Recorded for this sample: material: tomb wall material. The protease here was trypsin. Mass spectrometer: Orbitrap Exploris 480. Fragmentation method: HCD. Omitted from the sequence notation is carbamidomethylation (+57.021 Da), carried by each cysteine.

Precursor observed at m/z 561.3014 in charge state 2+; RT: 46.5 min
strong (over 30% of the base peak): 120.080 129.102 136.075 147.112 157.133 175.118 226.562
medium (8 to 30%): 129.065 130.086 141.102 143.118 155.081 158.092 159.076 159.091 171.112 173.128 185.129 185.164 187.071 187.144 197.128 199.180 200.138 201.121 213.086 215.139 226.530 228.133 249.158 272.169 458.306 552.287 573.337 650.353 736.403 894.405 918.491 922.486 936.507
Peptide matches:
1) QASVYDVALR, 99%
Elemental formula: C49H80N14O16; Calculated monoisotopic mass: 1120.5877 Da; Precursor error: +0.5 ppm; Explained intensity: 26%; Backbone bonds with an ion: 5 of 9; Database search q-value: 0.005
Ions assigned: 175.12 y1 | 458.31 y4 | 573.34 y5 | 736.40 y6 | 922.49 y8 | 158.09 y1-NH3 | 552.29 p-H2O^2 | 136.08 imm Y